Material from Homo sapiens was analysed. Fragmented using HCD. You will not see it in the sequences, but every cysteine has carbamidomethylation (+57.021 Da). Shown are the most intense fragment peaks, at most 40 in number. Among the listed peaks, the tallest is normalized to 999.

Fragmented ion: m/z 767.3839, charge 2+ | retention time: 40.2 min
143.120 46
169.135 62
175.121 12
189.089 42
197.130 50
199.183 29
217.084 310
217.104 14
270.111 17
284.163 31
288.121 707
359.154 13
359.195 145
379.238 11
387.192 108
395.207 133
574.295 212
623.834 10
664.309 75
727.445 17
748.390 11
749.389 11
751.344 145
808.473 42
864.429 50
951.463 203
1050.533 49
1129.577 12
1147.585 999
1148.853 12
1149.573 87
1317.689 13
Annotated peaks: 175.121: y1 +R, 395.207: y3 +GY, 664.309: y6 +GPD, 751.344: y7 +S, 864.429: y8 +I, 951.463: y9 +S, 1050.533: y10 +V, 1147.585: y11 +P, 574.295: y11++, 623.834: y12++ +V, 1317.689: y13 +A, 217.084: b2 +SE, 288.121: b3 +A, 387.192: b4 +V, 1129.577: y11-H2O, 270.111: b3-H2O, 189.089: a2, 359.195: a4, 169.135: int. VP-CO, 197.130: int. VP, 284.163: int. PVS
Proposed peptides:
  SEAVPVSISGPDGYR - confident
Modified residues: none
Precursor mass error: +4.0 ppm
Matched intensity: 92%
From protein: Fc receptor-like protein 2 (FCRL2, Q96LA5)
Observed mass: 1532.753 Da